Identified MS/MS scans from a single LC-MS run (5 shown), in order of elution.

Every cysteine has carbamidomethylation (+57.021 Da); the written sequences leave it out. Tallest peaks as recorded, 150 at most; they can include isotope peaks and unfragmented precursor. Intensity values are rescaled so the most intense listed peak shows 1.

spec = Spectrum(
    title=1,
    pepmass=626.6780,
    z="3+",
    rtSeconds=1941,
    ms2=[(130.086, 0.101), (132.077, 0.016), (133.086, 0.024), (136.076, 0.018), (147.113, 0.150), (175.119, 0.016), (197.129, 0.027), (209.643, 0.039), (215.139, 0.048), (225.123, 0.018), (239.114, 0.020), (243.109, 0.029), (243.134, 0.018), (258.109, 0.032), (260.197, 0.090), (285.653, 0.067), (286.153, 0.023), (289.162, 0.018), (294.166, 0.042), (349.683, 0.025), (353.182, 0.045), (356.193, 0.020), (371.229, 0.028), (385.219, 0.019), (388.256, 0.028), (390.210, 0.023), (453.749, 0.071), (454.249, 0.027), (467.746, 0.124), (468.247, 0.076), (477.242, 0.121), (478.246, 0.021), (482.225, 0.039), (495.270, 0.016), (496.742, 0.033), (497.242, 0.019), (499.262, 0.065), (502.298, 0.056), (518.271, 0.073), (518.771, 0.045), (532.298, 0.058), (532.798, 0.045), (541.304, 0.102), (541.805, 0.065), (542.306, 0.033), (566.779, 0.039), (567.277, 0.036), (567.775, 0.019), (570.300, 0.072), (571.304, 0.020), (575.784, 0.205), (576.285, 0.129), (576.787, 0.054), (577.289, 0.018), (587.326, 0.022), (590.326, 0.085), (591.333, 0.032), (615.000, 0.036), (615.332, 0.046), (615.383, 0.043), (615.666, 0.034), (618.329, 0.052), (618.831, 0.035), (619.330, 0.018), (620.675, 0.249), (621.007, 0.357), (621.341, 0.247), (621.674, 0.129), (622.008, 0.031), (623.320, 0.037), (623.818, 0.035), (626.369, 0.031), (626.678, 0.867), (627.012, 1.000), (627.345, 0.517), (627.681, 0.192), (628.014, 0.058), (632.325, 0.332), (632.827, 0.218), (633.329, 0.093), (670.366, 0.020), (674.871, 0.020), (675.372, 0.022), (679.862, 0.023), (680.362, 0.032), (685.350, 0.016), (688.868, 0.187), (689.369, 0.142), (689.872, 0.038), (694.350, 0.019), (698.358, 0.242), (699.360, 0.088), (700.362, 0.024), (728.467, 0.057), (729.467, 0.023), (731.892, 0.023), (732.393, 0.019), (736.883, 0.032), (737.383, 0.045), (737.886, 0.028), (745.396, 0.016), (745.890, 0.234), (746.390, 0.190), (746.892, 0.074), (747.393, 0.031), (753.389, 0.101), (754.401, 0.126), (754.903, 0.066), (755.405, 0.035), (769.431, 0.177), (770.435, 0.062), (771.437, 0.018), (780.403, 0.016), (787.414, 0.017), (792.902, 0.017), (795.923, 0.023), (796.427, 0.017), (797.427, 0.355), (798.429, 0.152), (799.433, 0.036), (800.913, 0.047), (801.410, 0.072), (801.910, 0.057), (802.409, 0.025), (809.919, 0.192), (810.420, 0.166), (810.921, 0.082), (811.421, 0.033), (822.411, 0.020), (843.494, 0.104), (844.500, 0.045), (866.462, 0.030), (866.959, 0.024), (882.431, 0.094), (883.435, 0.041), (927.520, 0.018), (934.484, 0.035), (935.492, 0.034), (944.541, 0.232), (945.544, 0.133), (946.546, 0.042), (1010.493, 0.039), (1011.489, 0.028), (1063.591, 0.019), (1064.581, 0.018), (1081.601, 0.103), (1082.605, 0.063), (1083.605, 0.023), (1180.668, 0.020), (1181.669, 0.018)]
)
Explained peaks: 147.113 is y1; 260.197 is y2; 388.256 is y3; 502.298 is y4; 615.383 is y5; 728.467 is y6; 843.494 is y7; 944.541 is y8; 1081.601 is y9; 541.304 is y9^2+; 1180.668 is y10; 385.219 is b3; 499.262 is b4; 570.300 is b5; 285.653 is b5^2+; 698.358 is b6; 349.683 is b6^2+; 797.427 is b7; 934.484 is b8; 467.746 is b8^2+; 518.271 is b9^2+; 575.784 is b10^2+; 632.325 is b11^2+; 688.868 is b12^2+; 745.890 is b13^2+; 809.919 is b14^2+; 866.462 is b15^2+; 130.086 is y1-NH3; 371.229 is y3-NH3; 927.520 is y8-NH3; 1063.591 is y9-H2O; 1064.581 is y9-NH3; 532.298 is y9-H2O^2+; 780.403 is b7-NH3; 390.210 is b7-H2O^2+; 566.779 is b10-H2O^2+; 623.320 is b11-H2O^2+; 679.862 is b12-H2O^2+; 736.883 is b13-H2O^2+; 737.383 is b13-NH3^2+; 800.913 is b14-H2O^2+; 801.410 is b14-NH3^2+; 542.306 is a5; 670.366 is a6; 769.431 is a7; 620.675 is precursor-H2O^3+; 621.007 is precursor-NH3^3+; 626.678 is precursor^3+; 239.114 is internal HT; 243.109 is internal NQ; 356.193 is internal LNQ; 286.153 is b5^2+ isotope; 468.247 is b8^2+ isotope; 518.771 is b9^2+ isotope; 532.798 is y9-H2O^2+ isotope; 541.805 is y9^2+ isotope; 567.277 is b10-H2O^2+ isotope; 567.775 is b10-H2O^2+ 2nd isotope; 571.304 is b5 isotope; 576.285 is b10^2+ isotope; 576.787 is b10^2+ 2nd isotope; 577.289 is b10^2+ 3rd isotope; 621.341 is precursor-NH3^3+ isotope; 621.674 is precursor-NH3^3+ 2nd isotope; 622.008 is precursor-NH3^3+ 3rd isotope; 623.818 is b11-H2O^2+ isotope; 627.012 is precursor^3+ isotope; 627.345 is precursor^3+ 2nd isotope; 627.681 is precursor^3+ 3rd isotope; 632.827 is b11^2+ isotope; 633.329 is b11^2+ 2nd isotope; 680.362 is b12-H2O^2+ isotope; 689.369 is b12^2+ isotope; 689.872 is b12^2+ 2nd isotope; 699.360 is b6 isotope; 700.362 is b6 2nd isotope; 729.467 is y6 isotope; 737.886 is b13-NH3^2+ isotope; 746.390 is b13^2+ isotope; 746.892 is b13^2+ 2nd isotope; 747.393 is b13^2+ 3rd isotope; 770.435 is a7 isotope; 771.437 is a7 2nd isotope; 798.429 is b7 isotope; 799.433 is b7 2nd isotope; 801.910 is b14-NH3^2+ isotope; 802.409 is b14-NH3^2+ 2nd isotope; 810.420 is b14^2+ isotope; 810.921 is b14^2+ 2nd isotope; 811.421 is b14^2+ 3rd isotope; 844.500 is y7 isotope; 866.959 is b15^2+ isotope; 935.492 is b8 isotope; 945.544 is y8 isotope; 946.546 is y8 2nd isotope; 1082.605 is y9 isotope; 1083.605 is y9 2nd isotope; 1181.669 is y10 isotope
Sequence: REVNAQVHTDLLNQLK (prob. 0.99)
Apparently also in the isolation window: ELQEYISTGGR (2+, m/z 626.81): 175.119 is y1; 243.134 is b2; 289.162 is y3; 477.242 is y5; 590.326 is y6; 753.389 is y7; 882.431 is y8; 1010.493 is y9

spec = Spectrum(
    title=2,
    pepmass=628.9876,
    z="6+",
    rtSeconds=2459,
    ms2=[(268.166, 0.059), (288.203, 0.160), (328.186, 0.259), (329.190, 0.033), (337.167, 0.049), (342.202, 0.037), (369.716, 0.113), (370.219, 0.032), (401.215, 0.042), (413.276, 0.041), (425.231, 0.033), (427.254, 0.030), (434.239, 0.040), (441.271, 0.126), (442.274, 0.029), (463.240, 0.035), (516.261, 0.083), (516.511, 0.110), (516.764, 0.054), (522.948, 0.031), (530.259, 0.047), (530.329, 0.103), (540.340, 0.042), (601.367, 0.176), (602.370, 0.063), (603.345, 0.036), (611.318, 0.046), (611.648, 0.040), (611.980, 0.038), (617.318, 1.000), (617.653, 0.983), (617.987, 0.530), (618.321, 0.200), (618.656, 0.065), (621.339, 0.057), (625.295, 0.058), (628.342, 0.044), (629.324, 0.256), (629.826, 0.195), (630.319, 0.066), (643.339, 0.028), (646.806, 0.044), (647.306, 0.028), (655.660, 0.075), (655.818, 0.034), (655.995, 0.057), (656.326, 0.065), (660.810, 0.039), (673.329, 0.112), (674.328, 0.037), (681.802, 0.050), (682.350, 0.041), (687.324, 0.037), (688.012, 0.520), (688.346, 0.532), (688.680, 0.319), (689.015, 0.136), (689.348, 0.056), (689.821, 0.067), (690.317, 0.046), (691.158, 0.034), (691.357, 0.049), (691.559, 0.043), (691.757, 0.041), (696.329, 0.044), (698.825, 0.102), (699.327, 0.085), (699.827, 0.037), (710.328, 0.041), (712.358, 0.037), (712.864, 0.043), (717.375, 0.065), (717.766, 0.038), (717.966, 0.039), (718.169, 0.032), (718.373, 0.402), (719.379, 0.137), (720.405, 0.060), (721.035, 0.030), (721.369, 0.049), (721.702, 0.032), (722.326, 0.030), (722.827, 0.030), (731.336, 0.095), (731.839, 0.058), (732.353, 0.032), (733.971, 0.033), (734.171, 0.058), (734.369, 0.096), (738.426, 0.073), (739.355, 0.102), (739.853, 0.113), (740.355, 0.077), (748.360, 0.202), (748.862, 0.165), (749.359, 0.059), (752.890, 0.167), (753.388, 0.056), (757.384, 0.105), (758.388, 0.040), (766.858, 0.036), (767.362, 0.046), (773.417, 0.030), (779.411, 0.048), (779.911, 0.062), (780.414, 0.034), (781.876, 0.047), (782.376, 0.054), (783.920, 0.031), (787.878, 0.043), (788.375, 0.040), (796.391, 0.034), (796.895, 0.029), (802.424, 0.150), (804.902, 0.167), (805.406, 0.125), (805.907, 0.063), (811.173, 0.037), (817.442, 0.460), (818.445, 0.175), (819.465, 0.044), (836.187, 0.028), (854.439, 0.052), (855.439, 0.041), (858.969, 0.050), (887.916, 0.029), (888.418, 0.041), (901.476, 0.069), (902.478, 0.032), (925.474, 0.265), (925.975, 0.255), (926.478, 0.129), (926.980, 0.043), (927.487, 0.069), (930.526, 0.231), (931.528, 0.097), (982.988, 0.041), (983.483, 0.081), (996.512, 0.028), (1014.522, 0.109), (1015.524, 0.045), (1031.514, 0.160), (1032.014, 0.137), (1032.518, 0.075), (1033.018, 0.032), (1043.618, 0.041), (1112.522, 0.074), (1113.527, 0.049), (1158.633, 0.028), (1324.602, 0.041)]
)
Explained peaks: 288.203 is y2; 530.329 is y4; 601.367 is y5; 738.426 is y6; 369.716 is y6^2+; 434.239 is y7^2+; 996.512 is y8; 783.920 is y13^2+; 522.948 is y13^3+; 925.474 is y16^2+; 617.318 is y16^3+; 982.988 is y17^2+; 655.660 is y17^3+; 1031.514 is y18^2+; 688.012 is y18^3+; 721.035 is y19^3+; 698.825 is b12^2+; 748.360 is b13^2+; 804.902 is b14^2+; 854.439 is b15^2+; 425.231 is y7-H2O^2+; 689.821 is b12-H2O^2+; 739.355 is b13-H2O^2+; 739.853 is b13-NH3^2+; 796.391 is b14-NH3^2+; 413.276 is internal TVIV; 427.254 is internal ALEL; 370.219 is y6^2+ isotope; 602.370 is y5 isotope; 617.653 is y16^3+ isotope; 617.987 is y16^3+ 2nd isotope; 618.321 is y16^3+ 3rd isotope; 655.995 is y17^3+ isotope; 656.326 is y17^3+ 2nd isotope; 688.346 is y18^3+ isotope; 688.680 is y18^3+ 2nd isotope; 689.015 is y18^3+ 3rd isotope; 690.317 is b12-H2O^2+ isotope; 699.327 is b12^2+ isotope; 699.827 is b12^2+ 2nd isotope; 721.369 is y19^3+ isotope; 721.702 is y19^3+ 2nd isotope; 740.355 is b13-NH3^2+ isotope; 748.862 is b13^2+ isotope; 749.359 is b13^2+ 2nd isotope; 796.895 is b14-NH3^2+ isotope; 805.406 is b14^2+ isotope; 805.907 is b14^2+ 2nd isotope; 925.975 is y16^2+ isotope; 926.478 is y16^2+ 2nd isotope; 926.980 is y16^2+ 3rd isotope; 983.483 is y17^2+ isotope; 1032.014 is y18^2+ isotope; 1032.518 is y18^2+ 2nd isotope; 1033.018 is y18^2+ 3rd isotope
Sequence: NADQTTEHLRETVIVPDPADRATIEEEHALELR (prob. 0.90)

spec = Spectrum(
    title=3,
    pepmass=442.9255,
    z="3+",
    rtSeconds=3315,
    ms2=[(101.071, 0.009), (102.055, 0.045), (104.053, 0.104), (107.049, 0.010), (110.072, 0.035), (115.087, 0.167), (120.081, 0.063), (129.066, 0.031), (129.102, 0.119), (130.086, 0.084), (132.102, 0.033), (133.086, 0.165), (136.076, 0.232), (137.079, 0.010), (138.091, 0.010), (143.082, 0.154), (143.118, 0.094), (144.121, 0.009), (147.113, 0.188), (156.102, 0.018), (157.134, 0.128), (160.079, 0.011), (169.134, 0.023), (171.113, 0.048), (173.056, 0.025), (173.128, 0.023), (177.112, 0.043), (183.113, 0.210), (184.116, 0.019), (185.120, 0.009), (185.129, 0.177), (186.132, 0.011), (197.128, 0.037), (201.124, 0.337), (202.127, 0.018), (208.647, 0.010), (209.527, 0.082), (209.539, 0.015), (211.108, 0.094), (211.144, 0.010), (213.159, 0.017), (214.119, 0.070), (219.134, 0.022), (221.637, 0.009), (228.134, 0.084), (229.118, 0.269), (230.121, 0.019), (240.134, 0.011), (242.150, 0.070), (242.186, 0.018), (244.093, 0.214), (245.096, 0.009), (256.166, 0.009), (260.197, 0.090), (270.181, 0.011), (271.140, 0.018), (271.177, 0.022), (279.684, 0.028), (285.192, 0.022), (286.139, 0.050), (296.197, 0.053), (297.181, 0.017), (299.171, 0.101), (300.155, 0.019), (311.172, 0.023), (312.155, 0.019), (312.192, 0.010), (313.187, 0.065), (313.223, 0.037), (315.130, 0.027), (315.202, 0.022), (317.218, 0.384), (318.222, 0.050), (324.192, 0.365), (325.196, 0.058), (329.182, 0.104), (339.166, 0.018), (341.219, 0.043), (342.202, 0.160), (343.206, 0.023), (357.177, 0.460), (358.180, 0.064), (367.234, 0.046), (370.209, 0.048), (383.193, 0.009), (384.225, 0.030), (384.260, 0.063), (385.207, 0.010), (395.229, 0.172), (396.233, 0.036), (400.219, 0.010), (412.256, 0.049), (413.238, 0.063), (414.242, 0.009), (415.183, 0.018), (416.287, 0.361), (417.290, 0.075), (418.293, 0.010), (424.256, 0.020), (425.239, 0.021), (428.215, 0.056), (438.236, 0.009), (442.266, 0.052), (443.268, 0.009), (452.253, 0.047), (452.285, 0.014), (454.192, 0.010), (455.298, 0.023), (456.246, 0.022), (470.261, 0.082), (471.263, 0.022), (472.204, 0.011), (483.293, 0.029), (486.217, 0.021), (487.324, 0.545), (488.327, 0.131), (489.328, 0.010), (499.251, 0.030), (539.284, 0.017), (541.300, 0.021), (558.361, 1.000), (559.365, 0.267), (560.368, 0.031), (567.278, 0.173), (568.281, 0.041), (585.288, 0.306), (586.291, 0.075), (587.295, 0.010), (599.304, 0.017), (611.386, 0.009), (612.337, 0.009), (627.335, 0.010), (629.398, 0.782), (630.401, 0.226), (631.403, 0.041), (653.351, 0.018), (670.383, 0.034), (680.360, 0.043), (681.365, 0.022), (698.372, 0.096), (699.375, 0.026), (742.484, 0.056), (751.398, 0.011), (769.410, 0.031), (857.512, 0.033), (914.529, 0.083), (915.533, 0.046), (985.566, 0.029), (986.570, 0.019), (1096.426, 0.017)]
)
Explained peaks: 147.113 is y1; 260.197 is y2; 317.218 is y3; 416.287 is y4; 208.647 is y4^2+; 487.324 is y5; 558.361 is y6; 279.684 is y6^2+; 629.398 is y7; 315.202 is y7^2+; 742.484 is y8; 857.512 is y9; 914.529 is y10; 985.566 is y11; 229.118 is b2; 342.202 is b3; 413.238 is b4; 470.261 is b5; 585.288 is b6; 698.372 is b7; 769.410 is b8; 129.102 is y1-H2O; 130.086 is y1-NH3; 242.186 is y2-H2O; 211.108 is b2-H2O; 324.192 is b3-H2O; 395.229 is b4-H2O; 452.253 is b5-H2O; 567.278 is b6-H2O; 680.360 is b7-H2O; 751.398 is b8-H2O; 102.055 is a1; 201.124 is a2; 442.266 is a5; 101.071 is internal AG-CO; 115.087 is internal AA-CO; 129.066 is internal AG; 143.082 is internal AA; 143.118 is internal AV-CO; 157.134 is internal LA-CO; 171.113 is internal AV; 173.056 is internal GD; 185.129 is internal LA; 213.159 is internal VL; 214.119 is internal AAA; 228.134 is internal AVG; 242.150 is internal LAG; 244.093 is internal AGD; 256.166 is internal IAA; 270.181 is internal VGL; 286.139 is internal GDI; 299.171 is internal AAVG; 300.155 is internal DIA; 313.187 is internal AAAV; 341.219 is internal VLAG; 357.177 is internal LAGD; 144.121 is internal AV-CO isotope; 186.132 is internal LA isotope; 202.127 is a2 isotope; 230.121 is b2 isotope; 245.096 is internal AGD isotope; 318.222 is y3 isotope; 325.196 is b3-H2O isotope; 343.206 is b3 isotope; 358.180 is internal LAGD isotope; 396.233 is b4-H2O isotope; 414.242 is b4 isotope; 417.290 is y4 isotope; 418.293 is y4 2nd isotope; 443.268 is a5 isotope; 471.263 is b5 isotope; 488.327 is y5 isotope; 489.328 is y5 2nd isotope; 559.365 is y6 isotope; 560.368 is y6 2nd isotope; 568.281 is b6-H2O isotope; 586.291 is b6 isotope; 587.295 is b6 2nd isotope; 630.401 is y7 isotope; 631.403 is y7 2nd isotope; 681.365 is b7-H2O isotope; 699.375 is b7 isotope; 915.533 is y10 isotope; 986.570 is y11 isotope
Sequence: EVLAGDIAAAVGLK (prob. 0.99)

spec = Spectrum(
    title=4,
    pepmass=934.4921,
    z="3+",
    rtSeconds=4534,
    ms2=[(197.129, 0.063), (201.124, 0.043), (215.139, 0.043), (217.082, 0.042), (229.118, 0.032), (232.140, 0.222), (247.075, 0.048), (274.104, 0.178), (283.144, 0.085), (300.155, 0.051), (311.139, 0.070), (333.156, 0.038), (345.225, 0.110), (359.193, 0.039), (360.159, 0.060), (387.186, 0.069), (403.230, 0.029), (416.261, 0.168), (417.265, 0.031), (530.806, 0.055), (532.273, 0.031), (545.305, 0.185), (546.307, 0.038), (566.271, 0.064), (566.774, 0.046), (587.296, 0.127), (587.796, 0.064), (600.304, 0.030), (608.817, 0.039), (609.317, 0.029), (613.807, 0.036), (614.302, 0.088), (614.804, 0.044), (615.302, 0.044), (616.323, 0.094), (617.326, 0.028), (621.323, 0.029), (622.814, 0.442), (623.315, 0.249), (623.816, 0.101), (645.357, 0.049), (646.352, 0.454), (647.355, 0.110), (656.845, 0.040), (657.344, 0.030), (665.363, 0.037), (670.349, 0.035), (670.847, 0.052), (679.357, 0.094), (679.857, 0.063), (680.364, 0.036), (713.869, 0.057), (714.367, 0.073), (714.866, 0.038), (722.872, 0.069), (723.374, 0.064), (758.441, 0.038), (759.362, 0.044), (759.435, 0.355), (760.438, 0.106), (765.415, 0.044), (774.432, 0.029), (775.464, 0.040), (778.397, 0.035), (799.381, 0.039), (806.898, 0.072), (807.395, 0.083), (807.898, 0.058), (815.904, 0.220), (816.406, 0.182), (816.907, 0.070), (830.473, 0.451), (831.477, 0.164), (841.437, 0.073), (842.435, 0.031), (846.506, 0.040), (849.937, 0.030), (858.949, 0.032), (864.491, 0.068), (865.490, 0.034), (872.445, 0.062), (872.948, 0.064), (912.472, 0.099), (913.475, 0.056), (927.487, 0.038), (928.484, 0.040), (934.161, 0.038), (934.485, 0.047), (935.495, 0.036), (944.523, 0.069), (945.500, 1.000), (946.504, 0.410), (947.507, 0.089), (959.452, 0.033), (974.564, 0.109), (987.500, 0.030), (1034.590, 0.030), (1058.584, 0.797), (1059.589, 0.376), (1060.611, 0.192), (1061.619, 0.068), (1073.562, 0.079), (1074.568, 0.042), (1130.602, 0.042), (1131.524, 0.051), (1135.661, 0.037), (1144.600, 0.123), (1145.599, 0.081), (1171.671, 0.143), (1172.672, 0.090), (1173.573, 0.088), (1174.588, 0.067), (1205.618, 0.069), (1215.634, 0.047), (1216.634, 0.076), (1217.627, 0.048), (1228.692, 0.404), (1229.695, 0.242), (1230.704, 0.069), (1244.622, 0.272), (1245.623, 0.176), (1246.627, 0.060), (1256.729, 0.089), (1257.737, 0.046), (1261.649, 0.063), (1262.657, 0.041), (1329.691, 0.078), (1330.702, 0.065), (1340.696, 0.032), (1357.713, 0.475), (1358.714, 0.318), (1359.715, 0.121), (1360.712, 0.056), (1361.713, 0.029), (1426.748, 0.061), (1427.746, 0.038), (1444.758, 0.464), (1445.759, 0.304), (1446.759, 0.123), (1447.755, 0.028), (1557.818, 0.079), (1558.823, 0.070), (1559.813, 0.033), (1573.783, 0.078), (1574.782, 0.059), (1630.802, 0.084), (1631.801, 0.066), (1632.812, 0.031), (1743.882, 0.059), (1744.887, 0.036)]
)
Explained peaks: 232.140 is y2; 345.225 is y3; 416.261 is y4; 545.305 is y5; 646.352 is y6; 759.435 is y7; 830.473 is y8; 945.500 is y9; 1058.584 is y10; 1171.671 is y11; 1228.692 is y12; 215.139 is b2; 616.323 is b5; 841.437 is b7; 912.472 is b8; 587.296 is b10^2+; 1244.622 is b11; 622.814 is b11^2+; 1357.713 is b12; 679.357 is b12^2+; 722.872 is b13^2+; 1573.783 is b14; 1630.802 is b15; 815.904 is b15^2+; 1743.882 is b16; 872.445 is b16^2+; 927.487 is y9-H2O; 197.129 is b2-H2O; 300.155 is b5-NH3^2+; 613.807 is b11-H2O^2+; 614.302 is b11-NH3^2+; 670.349 is b12-H2O^2+; 670.847 is b12-NH3^2+; 713.869 is b13-H2O^2+; 806.898 is b15-H2O^2+; 807.395 is b15-NH3^2+; 1216.634 is a11; 928.484 is precursor-H2O^3+; 201.124 is internal LS; 217.082 is internal SE; 229.118 is internal LD; 274.104 is internal SEG; 333.156 is internal AFN; 387.186 is internal LSEG; 417.265 is y4 isotope; 546.307 is y5 isotope; 587.796 is b10^2+ isotope; 614.804 is b11-NH3^2+ isotope; 615.302 is b11-NH3^2+ 2nd isotope; 617.326 is b5 isotope; 623.315 is b11^2+ isotope; 623.816 is b11^2+ 2nd isotope; 647.355 is y6 isotope; 679.857 is b12^2+ isotope; 680.364 is b12^2+ 2nd isotope; 714.367 is b13-H2O^2+ isotope; 714.866 is b13-H2O^2+ 2nd isotope; 723.374 is b13^2+ isotope; 760.438 is y7 isotope; 807.898 is b15-NH3^2+ isotope; 816.406 is b15^2+ isotope; 816.907 is b15^2+ 2nd isotope; 831.477 is y8 isotope; 842.435 is b7 isotope; 872.948 is b16^2+ isotope; 913.475 is b8 isotope; 946.504 is y9 isotope; 947.507 is y9 2nd isotope; 1059.589 is y10 isotope; 1172.672 is y11 isotope; 1217.627 is a11 isotope; 1229.695 is y12 isotope; 1230.704 is y12 2nd isotope; 1245.623 is b11 isotope; 1246.627 is b11 2nd isotope; 1358.714 is b12 isotope; 1359.715 is b12 2nd isotope; 1574.782 is b14 isotope; 1631.801 is b15 isotope; 1632.812 is b15 2nd isotope; 1744.887 is b16 isotope
Sequence: LTMNRPQAFNALSEGLLDALTEALGR (prob. 0.99)
Apparently also in the isolation window: DMLFVMNELAGLEAVSK (2+, m/z 933.97): 247.075 is b2; 360.159 is b3; 774.432 is y8; 1130.602 is y11; 1261.649 is y12; 1360.712 is y13

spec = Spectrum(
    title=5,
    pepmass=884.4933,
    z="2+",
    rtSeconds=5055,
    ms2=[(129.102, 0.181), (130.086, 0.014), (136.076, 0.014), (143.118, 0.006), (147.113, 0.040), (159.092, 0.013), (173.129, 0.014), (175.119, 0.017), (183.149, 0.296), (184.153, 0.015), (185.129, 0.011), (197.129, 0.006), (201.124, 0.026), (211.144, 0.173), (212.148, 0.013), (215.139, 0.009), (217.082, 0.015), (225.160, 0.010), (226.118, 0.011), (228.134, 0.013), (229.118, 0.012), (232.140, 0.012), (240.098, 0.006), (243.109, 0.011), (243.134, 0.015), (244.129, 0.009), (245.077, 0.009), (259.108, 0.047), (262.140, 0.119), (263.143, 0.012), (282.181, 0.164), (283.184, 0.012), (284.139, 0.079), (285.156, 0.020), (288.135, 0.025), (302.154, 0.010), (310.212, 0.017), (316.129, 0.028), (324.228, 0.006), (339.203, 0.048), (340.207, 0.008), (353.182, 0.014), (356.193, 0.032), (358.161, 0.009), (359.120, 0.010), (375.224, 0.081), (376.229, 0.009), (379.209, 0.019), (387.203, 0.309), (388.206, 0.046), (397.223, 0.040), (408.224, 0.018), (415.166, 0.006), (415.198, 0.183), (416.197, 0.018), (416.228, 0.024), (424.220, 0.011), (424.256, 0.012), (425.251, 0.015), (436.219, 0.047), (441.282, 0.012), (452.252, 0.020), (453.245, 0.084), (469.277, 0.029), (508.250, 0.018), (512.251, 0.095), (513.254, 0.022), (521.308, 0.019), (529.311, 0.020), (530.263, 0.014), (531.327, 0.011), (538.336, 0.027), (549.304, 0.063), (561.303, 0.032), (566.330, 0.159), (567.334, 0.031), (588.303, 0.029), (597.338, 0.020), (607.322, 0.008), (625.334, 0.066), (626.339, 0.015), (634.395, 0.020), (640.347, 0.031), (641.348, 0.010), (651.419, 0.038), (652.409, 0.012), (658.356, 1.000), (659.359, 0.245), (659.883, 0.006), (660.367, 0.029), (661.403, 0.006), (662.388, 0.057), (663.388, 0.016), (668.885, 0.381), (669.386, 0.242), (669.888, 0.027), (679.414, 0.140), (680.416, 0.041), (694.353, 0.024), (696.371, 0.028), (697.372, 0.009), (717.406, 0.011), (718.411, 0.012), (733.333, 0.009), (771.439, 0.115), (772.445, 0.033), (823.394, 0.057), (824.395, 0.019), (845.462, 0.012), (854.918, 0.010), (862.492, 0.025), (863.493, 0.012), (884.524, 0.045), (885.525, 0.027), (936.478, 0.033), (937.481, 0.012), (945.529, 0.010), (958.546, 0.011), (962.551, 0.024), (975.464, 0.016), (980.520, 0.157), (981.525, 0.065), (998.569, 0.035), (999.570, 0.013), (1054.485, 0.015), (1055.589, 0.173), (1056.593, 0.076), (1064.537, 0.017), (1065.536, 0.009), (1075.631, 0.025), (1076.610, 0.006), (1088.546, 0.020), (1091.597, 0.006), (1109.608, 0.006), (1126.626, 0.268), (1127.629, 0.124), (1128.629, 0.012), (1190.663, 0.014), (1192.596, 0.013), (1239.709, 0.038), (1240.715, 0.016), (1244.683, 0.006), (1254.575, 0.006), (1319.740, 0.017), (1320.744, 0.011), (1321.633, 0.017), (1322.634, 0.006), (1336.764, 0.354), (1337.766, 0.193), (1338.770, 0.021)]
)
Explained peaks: 147.113 is y1; 262.140 is y2; 375.224 is y3; 561.303 is y4; 658.356 is y5; 771.439 is y6; 998.569 is y8; 1055.589 is y9; 1126.626 is y10; 1239.709 is y11; 1336.764 is y12; 668.885 is y12^2+; 129.102 is y1-H2O; 130.086 is y1-NH3; 244.129 is y2-H2O; 640.347 is y5-H2O; 1109.608 is y10-NH3; 1319.740 is y12-NH3; 659.883 is y12-H2O^2+; 259.108 is b2-NH3; 316.129 is b3-NH3; 415.198 is b4-NH3; 512.251 is b5-NH3; 625.334 is b6-NH3; 696.371 is b7-NH3; 980.520 is b10-NH3; 1190.663 is b12-NH3; 183.149 is internal PL-CO; 185.129 is internal LA; 197.129 is internal VP; 201.124 is internal ID-CO; 211.144 is internal PL; 228.134 is internal NL; 229.118 is internal ID; 243.109 is internal AGN; 282.181 is internal PLA; 284.139 is internal PW; 285.156 is internal GNL; 310.212 is internal VPL; 324.228 is internal LIP; 339.203 is internal PLAG; 356.193 is internal LAGN; 397.223 is internal IPW; 453.245 is internal PLAGN; 566.330 is internal PLAGNL; 159.092 is imm(W); 184.153 is internal PL-CO isotope; 212.148 is internal PL isotope; 263.143 is y2 isotope; 283.184 is internal PLA isotope; 340.207 is internal PLAG isotope; 376.229 is y3 isotope; 416.197 is b4-NH3 isotope; 513.254 is b5-NH3 isotope; 567.334 is internal PLAGNL isotope; 626.339 is b6-NH3 isotope; 641.348 is y5-H2O isotope; 659.359 is y5 isotope; 660.367 is y5 2nd isotope; 669.386 is y12^2+ isotope; 669.888 is y12^2+ 2nd isotope; 697.372 is b7-NH3 isotope; 772.445 is y6 isotope; 981.525 is b10-NH3 isotope; 999.570 is y8 isotope; 1056.593 is y9 isotope; 1127.629 is y10 isotope; 1128.629 is y10 2nd isotope; 1240.715 is y11 isotope; 1320.744 is y12-NH3 isotope; 1337.766 is y12 isotope; 1338.770 is y12 2nd isotope
Sequence: QFGVPLAGNLIPWIDK (prob. 0.99)

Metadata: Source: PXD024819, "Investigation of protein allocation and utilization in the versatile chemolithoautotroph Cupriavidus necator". In terms of species, the sample is from Cupriavidus necator H16. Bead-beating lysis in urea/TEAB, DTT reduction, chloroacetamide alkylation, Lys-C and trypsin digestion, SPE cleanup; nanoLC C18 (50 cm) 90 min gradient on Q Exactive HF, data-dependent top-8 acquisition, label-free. Sample conditions: strain: H16 (DSM 428); genome: GCA_000009285.2; material: whole cells; setting: chemostat steady state; medium: minimal medium, ammonium limitation (fructose carbon source); dilution rate: 0.25 per hour. The sample was digested using trypsin. Fragmentation by HCD; spectra measured on Q Exactive HF.